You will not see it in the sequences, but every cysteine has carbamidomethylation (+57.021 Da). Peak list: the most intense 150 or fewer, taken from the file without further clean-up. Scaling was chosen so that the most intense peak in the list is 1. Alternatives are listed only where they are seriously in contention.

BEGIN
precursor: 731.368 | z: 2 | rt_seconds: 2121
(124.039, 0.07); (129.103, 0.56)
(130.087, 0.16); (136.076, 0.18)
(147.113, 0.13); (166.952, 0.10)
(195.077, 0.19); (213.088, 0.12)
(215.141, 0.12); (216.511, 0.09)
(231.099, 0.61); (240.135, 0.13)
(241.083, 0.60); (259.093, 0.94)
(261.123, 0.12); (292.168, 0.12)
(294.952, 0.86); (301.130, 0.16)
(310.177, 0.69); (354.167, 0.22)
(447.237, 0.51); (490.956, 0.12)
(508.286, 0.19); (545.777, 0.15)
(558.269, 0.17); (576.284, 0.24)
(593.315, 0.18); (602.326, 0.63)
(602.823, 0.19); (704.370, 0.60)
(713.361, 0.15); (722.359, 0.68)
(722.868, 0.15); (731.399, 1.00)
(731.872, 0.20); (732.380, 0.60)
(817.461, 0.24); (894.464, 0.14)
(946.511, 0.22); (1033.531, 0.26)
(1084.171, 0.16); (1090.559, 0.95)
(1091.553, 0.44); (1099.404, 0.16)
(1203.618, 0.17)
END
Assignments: y1 +K = 147.11, y2 +Y = 310.18, y3 +H = 447.24, y4 +E = 576.28, y5 +K = 704.37, y6 +L = 817.46, y7 +E = 946.51, y8 +S = 1033.53, y9 +G = 1090.56, y9(2+) = 545.78, y10 +L = 1203.62, y10(2+) = 602.33, b2 +EE = 259.09, y1-H2O = 129.10, y1-NH3 = 130.09, y2-H2O = 292.17, y4-H2O = 558.27, y10-H2O(2+) = 593.32, b2-H2O = 241.08, b3-H2O = 354.17, a2 = 231.10, parent-H2O(2+) = 722.36, int. HY = 301.13, Y immonium = 136.08, y10(2+) M+1 = 602.82, y9 M+1 = 1091.55
Peptide: EELGSELKEHYK (confidence 0.99)
Modifications: none
Formula: C64H100N16O23
Monoisotopic mass: 1460.7147 Da
Backbone bonds with an ion: 10 of 11
Source protein: DNA polymerase alpha subunit B (POLA2, Q14181)
Location: 225-236
Precursor neutral mass: 1460.721 Da

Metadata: The analysed material came from Homo sapiens. Acquired with HCD fragmentation.